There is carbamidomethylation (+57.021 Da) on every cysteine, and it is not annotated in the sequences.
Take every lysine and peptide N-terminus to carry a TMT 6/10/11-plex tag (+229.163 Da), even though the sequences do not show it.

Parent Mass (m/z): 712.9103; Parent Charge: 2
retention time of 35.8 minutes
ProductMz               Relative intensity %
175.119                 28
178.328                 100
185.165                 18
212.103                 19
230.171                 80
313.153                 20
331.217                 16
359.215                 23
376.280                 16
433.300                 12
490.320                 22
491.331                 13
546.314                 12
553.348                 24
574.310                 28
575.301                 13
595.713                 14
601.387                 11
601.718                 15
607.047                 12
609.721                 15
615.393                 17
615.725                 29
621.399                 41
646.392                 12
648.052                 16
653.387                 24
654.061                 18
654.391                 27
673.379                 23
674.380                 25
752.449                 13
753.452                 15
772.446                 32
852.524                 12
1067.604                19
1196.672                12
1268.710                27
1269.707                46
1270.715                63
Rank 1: EGGTVVYGGK
P(correct): 0.99
Mods: only the fixed ones
Calculated monoisotopic mass: 1423.8077 Da
Share of listed intensity explained: 31%
Backbone bonds with an ion: 7 of 9
From protein: Alpha-aminoadipic semialdehyde dehydrogenase (ALDH7A1, P49419)
Taxon: Homo sapiens
Neutral mass: 1423.806 Da
Residues the ladder does not order: G2-T4
Fragment ions: 230.17 [cleaved tag]; 772.45 [b_6]; 574.31 [b_4]; 653.39 [y_4]; 359.22 [b_1]; 673.38 [b_5]; 490.32 [y_3]; 376.28 [y_1]; 331.22 [a_1]; 752.45 [y_5]; 433.30 [y_2]; 546.31 [a_4]

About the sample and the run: Material from Homo sapiens was analysed. Experimental condition: material: cultured cells. Protease used: trypsin. MS instrument: Orbitrap Fusion Lumos | fragmentation: HCD.